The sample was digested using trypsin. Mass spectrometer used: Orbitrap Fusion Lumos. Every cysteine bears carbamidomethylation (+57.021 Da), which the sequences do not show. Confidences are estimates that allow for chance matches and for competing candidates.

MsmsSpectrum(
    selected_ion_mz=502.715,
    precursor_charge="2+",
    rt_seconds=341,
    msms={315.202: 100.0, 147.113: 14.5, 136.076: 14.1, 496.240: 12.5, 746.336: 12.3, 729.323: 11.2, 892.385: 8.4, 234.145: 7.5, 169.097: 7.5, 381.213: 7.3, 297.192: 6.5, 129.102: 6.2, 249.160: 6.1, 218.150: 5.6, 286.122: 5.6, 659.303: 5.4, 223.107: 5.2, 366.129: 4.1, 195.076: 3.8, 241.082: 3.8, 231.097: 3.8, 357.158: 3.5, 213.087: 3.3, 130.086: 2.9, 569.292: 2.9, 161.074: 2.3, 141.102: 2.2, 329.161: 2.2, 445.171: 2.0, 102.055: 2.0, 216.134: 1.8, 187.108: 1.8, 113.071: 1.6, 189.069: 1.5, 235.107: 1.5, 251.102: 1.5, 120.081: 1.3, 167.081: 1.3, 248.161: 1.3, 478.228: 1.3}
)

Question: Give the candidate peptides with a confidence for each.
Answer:
* EESYDFSK, secure, 99%

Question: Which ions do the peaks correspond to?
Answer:
a1 102.055
imm. F 120.081
y1-H2O 129.102
y1-NH3 130.086
imm. Y 136.076
y1 147.113
y2-H2O 216.134
a2 231.097
y2 234.145
b2-H2O 241.082
SYD internal 366.129
y3 381.213
y4-H2O 478.228
y4 496.240
y5 659.303
y6 746.336

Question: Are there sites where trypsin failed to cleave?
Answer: Missed cleavages: none.

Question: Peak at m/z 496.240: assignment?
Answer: The identity of the m/z 496.240 peak is y4: the last 4 residues (DFSK), charge 1+.

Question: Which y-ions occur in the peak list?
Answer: y1, y2, y3, y4, y5 and y6.